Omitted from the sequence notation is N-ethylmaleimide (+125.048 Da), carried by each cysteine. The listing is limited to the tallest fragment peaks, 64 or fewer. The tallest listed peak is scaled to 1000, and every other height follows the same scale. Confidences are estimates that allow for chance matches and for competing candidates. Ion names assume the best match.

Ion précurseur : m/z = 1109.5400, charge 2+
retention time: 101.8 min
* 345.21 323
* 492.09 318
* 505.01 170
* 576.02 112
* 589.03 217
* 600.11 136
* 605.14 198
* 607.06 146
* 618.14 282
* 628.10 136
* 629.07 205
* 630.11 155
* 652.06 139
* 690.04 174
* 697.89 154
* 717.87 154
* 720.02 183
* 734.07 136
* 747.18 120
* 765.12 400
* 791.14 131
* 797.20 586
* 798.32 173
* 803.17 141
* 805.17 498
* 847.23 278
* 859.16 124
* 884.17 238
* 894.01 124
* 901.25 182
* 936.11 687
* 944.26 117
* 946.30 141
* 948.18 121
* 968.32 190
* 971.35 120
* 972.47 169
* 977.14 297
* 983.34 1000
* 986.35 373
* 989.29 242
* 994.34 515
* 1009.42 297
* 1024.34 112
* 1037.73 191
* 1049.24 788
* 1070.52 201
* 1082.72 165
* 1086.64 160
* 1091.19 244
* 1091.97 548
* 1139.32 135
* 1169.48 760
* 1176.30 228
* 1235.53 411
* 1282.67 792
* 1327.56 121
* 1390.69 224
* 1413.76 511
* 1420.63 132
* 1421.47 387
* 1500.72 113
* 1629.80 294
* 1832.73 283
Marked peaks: 589.03 is y5, 805.17 is y7, 936.11 is y8, 1049.24 is y9, 1235.53 is y11, 1421.47 is y13, 1832.73 is y17, 1009.42 is y19++, 797.20 is b8, 884.17 is b9, 983.34 is b10, 492.09 is b10++, 1070.52 is b11, 1169.48 is b12, 1282.67 is b13, 1413.76 is b14, 1500.72 is b15, 1629.80 is b16, 986.35 is b20++, 798.32 is b8 13C
Shortlist:
* LSGKPTNVSVSVIMSEGDGIC, near certain
Mods: only the fixed ones | Monoisotopic mass: 2217.0657 Da | Error: -0.1 ppm

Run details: The proteins had been digested by trypsin. Acquired on Orbitrap Fusion Lumos with CID. Fragments were measured at unit resolution, so match them within 0.5 m/z.